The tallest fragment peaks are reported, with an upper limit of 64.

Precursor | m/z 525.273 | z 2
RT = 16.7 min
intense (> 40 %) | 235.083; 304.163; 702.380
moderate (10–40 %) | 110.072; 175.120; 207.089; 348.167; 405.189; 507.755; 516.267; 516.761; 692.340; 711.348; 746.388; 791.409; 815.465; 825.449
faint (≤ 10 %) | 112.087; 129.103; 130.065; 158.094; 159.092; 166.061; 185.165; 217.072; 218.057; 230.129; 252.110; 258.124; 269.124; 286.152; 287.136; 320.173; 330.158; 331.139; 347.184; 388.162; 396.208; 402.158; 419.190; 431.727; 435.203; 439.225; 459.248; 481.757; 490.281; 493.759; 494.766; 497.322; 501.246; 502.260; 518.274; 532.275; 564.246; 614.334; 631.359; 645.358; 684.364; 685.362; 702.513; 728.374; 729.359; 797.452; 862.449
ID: N[Ammonia-loss]HLGLIDER [75%]
Assignments: y1 175.12 | y2 304.16 | y3 419.19 | y4 532.28 | y5 645.36 | y6 702.38 | y7 815.47 | b2 235.08 | b3 348.17 | b4 405.19 | b5 518.27 | b6 631.36 | b7 746.39 | y1-NH3 158.09 | y2-H2O 286.15 | y2-NH3 287.14 | y6-H2O 684.36 | y7-H2O 797.45 | b2-H2O 217.07 | b2-NH3 218.06 | b3-H2O 330.16 | b3-NH3 331.14 | b4-NH3 388.16 | b5-NH3 501.25 | b6-NH3 614.33 | b7-H2O 728.37 | b7-NH3 729.36 | a2 207.09 | a3 320.17 | a5 490.28 | p-H2O^2+ 516.27 | p-NH3^2+ 516.76 | H immonium 110.07 | R-NH3 immonium 112.09

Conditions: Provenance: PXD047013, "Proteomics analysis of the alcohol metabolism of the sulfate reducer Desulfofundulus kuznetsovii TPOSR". The origin of the sample is Desulfofundulus sp. TPOSR. Cell pellets sonicated in Tris-HCl, reduced (DTT), denatured (urea), alkylated (acrylamide), protein aggregation capture on magnetic beads, trypsin digestion, C8 cleanup; nanoLC C18 50 min gradient, Orbitrap Exploris 480 MS/MS, label-free quantification. Sample details: strain: TPOSR (DSM 110707); genome: GCF_011393055.1; material: cells; treatment: lactate (20 mM) as electron donor; time: mid-exponential phase. For digestion, trypsin was used. Instrument: Orbitrap Exploris 480 (fragmentation by HCD).